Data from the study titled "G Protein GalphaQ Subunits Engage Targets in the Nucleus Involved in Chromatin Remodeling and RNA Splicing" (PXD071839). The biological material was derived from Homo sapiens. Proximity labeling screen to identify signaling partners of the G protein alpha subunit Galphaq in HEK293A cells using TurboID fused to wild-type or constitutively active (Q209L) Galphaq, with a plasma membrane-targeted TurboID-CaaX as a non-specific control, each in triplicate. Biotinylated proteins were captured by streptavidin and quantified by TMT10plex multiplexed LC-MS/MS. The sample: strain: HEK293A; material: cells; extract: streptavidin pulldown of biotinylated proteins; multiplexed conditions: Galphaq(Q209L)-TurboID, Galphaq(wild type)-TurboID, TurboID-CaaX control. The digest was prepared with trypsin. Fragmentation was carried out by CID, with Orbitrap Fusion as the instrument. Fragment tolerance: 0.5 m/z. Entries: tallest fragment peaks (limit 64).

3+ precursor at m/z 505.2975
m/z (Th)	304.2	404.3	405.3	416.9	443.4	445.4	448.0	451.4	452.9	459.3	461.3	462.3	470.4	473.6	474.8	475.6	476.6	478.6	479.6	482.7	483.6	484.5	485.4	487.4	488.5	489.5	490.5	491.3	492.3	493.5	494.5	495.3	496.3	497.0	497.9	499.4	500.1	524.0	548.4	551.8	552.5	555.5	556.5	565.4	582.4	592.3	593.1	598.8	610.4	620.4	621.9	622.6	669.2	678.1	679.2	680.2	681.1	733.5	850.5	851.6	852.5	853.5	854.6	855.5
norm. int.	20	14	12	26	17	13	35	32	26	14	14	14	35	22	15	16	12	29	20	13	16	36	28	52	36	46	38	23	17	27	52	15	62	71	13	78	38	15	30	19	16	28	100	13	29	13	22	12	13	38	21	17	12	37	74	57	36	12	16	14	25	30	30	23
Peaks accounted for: 404.3 b1, 448.0 y8²⁺, 499.4 parent-H2O³⁺, 582.4 y5, 592.3 a3, 620.4 b3, 621.9 b9²⁺, 733.5 b4
Suggested sequence: [TMTpro]-VSEIAQPGRPR
How sure: 0.90
Alternative assignments: nothing close
Modifications: a TMTpro tag on the N-terminus; Elemental formula: C59[13C]7H113N19[15N]2O19; Calculated mass: 1512.8697 Da; Precursor error: +0.6 ppm; Explained intensity: 13%; Cleavages seen: 5 of 10; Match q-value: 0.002; Species: Homo sapiens; Residues whose order the peaks leave open: S2-E3, A5-Q6, P7-R9, P10-R11